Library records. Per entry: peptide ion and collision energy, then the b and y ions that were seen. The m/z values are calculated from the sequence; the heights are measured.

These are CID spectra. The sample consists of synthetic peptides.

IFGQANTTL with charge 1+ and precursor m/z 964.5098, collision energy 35
851.426 (0.19) = y8
833.415 (1.00) = b8
732.367 (0.79) = b7
704.357 (0.82) = y7
647.336 (0.12) = y6
631.320 (0.61) = b6
519.277 (0.12) = y5
517.277 (0.46) = b5
448.240 (0.05) = y4
446.240 (0.26) = b4
334.197 (0.04) = y3

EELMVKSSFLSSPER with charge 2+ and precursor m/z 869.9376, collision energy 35
1564.756 (0.03) = b14
1480.783 (0.01) = y13
1367.699 (0.08) = y12
1338.661 (0.04) = b12
1251.629 (0.05) = b11
1236.658 (0.29) = y11
1164.597 (0.04) = b10
1137.590 (0.76) = y10
1051.513 (0.02) = b9
1009.495 (1.00) = y9
922.463 (0.27) = y8
904.444 (0.03) = b8
835.431 (0.12) = y7
817.412 (0.08) = b7
805.416 (0.15) = y14++
740.895 (0.40) = y13++
688.362 (0.15) = y6
684.353 (0.10) = y12++
669.834 (0.01) = b12++
618.833 (0.06) = y11++
602.285 (0.09) = b5
575.278 (0.19) = y5
569.299 (0.06) = y10++
526.260 (0.02) = b9++
503.217 (0.07) = b4
488.246 (0.10) = y4
461.735 (0.04) = y8++
409.210 (0.08) = b7++
401.214 (0.07) = y3
372.177 (0.11) = b3
259.092 (0.02) = b2

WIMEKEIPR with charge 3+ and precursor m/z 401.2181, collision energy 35
817.391 (0.02) = b6
771.436 (0.01) = y6
688.349 (0.01) = b5
642.393 (0.02) = y5
560.254 (0.02) = b4
514.298 (0.19) = y4
508.284 (0.78) = y8++
465.741 (0.03) = b7++
451.742 (1.00) = y7++
409.199 (0.01) = b6++
386.222 (0.35) = y6++
385.256 (0.15) = y3
344.678 (0.02) = b5++
321.700 (0.10) = y5++
300.171 (0.14) = b2
272.172 (0.96) = y2
257.653 (0.03) = y4++
175.119 (0.04) = y1
136.589 (0.02) = y2++

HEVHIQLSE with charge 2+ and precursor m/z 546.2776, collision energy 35
954.489 (0.04) = y8
944.495 (0.04) = b8
857.463 (0.21) = b7
825.446 (0.06) = y7
744.379 (0.36) = b6
726.378 (0.04) = y6
616.320 (0.30) = b5
589.319 (0.09) = y5
503.236 (0.13) = b4
477.748 (0.02) = y8++
476.235 (0.12) = y4
472.751 (0.85) = b8++
429.235 (1.00) = b7++
372.693 (0.84) = b6++
366.177 (0.03) = b3
363.693 (0.01) = y6++
348.177 (0.11) = y3
308.664 (0.01) = b5++
267.109 (0.04) = b2
252.122 (0.02) = b4++
235.092 (0.16) = y2

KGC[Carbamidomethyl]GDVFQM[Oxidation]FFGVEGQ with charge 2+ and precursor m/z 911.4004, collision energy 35
1675.724 (0.08) = b15
1636.677 (0.01) = y14
1618.703 (0.13) = b14
1489.660 (0.88) = b13
1476.646 (0.02) = y13
1390.592 (0.17) = b12
1333.570 (0.90) = b11
1304.598 (0.06) = y11
1205.530 (0.26) = y10
1186.502 (0.59) = b10
1058.461 (0.28) = y9
1039.434 (0.46) = b9
930.403 (0.21) = y8
892.398 (0.39) = b8
838.366 (0.69) = b15++
809.855 (1.00) = b14++
783.367 (0.37) = y7
764.340 (0.54) = b7
745.334 (0.44) = b13++
695.800 (0.13) = b12++
667.289 (0.08) = b11++
636.299 (0.39) = y6
617.271 (0.39) = b6
593.755 (0.02) = b10++
520.220 (0.02) = b9++
518.203 (0.11) = b5
489.230 (0.35) = y5
432.209 (0.07) = y4
403.176 (0.01) = b4
346.154 (0.02) = b3
333.140 (0.21) = y3

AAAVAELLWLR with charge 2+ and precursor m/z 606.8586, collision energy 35
1070.636 (0.05) = y9
1038.598 (0.21) = b10
999.599 (0.08) = y8
925.514 (0.27) = b9
900.530 (0.39) = y7
829.493 (0.25) = y6
739.435 (0.89) = b8
700.450 (0.20) = y5
626.351 (0.24) = b7
587.366 (0.45) = y4
571.340 (0.16) = y10++
535.821 (0.11) = y9++
513.267 (0.18) = b6
500.303 (0.07) = y8++
474.282 (1.00) = y3
450.769 (0.03) = y7++
415.250 (0.02) = y6++
384.224 (0.08) = b5
350.729 (0.02) = y5++
313.187 (0.11) = b4
288.203 (0.19) = y2
214.119 (0.06) = b3
175.119 (0.04) = y1

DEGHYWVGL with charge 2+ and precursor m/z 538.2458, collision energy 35
944.390 (0.27) = b8
887.368 (1.00) = b7
831.415 (0.07) = y7
788.300 (0.32) = b6
637.334 (0.02) = y5
602.221 (0.04) = b5
480.732 (0.02) = y8++
474.271 (0.03) = y4
472.698 (0.27) = b8++
444.188 (0.07) = b7++
439.157 (0.02) = b4
288.192 (0.12) = y3
245.077 (0.03) = b2
189.123 (0.29) = y2

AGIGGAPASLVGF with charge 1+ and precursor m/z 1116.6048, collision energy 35
988.546 (0.06) = y11
951.526 (0.31) = b12
894.504 (1.00) = b11
875.462 (0.16) = y10
818.441 (0.03) = y9
795.436 (0.29) = b10
761.419 (0.05) = y8
690.382 (0.86) = y7
682.352 (0.09) = b9
595.320 (0.09) = b8
593.329 (0.01) = y6
524.283 (0.02) = b7
522.292 (0.01) = y5
427.230 (0.02) = b6

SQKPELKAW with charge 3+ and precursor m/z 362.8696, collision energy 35
743.409 (0.03) = y6
517.313 (0.09) = y4
500.285 (0.27) = y8++
441.246 (0.21) = b4
436.255 (0.97) = y7++
406.237 (0.06) = b7++
404.229 (0.06) = y3
372.208 (0.06) = y6++
344.193 (0.03) = b3
342.190 (1.00) = b6++
276.134 (0.06) = y2
216.098 (0.21) = b2
205.097 (0.18) = y1

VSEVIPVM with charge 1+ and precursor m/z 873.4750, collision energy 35
724.424 (0.31) = b7
687.375 (0.01) = y6
625.356 (0.05) = b6
558.332 (0.02) = y5
528.303 (1.00) = b5
459.264 (0.07) = y4
415.219 (0.17) = b4
346.180 (0.44) = y3
316.150 (0.16) = b3

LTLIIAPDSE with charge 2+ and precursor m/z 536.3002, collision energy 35
924.540 (0.02) = b9
631.293 (0.08) = y6
625.428 (0.27) = b6
554.391 (0.89) = b5
518.209 (1.00) = y5
447.172 (0.27) = y4
441.307 (0.15) = b4
328.223 (0.02) = b3

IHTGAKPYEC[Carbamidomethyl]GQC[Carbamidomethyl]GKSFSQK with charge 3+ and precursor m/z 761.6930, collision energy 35
1675.720 (0.02) = y14
1286.562 (0.02) = y11
1126.531 (0.03) = y10
1085.494 (0.01) = y19++
1069.510 (0.09) = y9
1016.964 (1.00) = y18++
1004.954 (0.02) = b18++
997.510 (0.04) = b9
966.441 (0.36) = y17++
961.438 (0.02) = b17++
941.451 (0.05) = y8
937.930 (0.02) = y16++
902.411 (0.08) = y15++
887.904 (0.01) = b16++
844.388 (0.04) = b15++
838.364 (0.21) = y14++
789.837 (0.01) = y13++
781.420 (0.03) = y7
780.340 (0.01) = b14++
724.399 (0.23) = y6
708.306 (0.08) = y12++
705.404 (0.02) = b7
671.814 (0.03) = b12++
643.784 (0.10) = y11++
608.352 (0.03) = b6
607.785 (0.01) = b11++
596.304 (0.06) = y5
579.274 (0.01) = b10++
563.769 (0.02) = y10++
509.272 (0.02) = y4
499.259 (0.01) = b9++
480.257 (0.02) = b5
471.229 (0.02) = y8++
362.203 (0.01) = y3
352.198 (0.03) = b3
251.150 (0.13) = b2

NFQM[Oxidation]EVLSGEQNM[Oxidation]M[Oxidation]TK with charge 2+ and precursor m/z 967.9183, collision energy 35
1545.659 (0.12) = y13
1540.641 (0.06) = b13
1398.624 (0.09) = y12
1393.605 (0.03) = b12
1279.562 (0.12) = b11
1269.581 (0.28) = y11
1170.513 (0.81) = y10
1151.504 (0.09) = b10
1057.429 (1.00) = y9
1022.461 (0.03) = b9
913.375 (0.31) = y7
910.897 (0.31) = y15++
878.408 (0.31) = b7
837.363 (0.06) = y14++
784.333 (0.16) = y6
765.324 (0.28) = b6
666.255 (0.06) = b5
656.274 (0.16) = y5
542.231 (0.09) = y4
537.213 (0.06) = b4
390.177 (0.03) = b3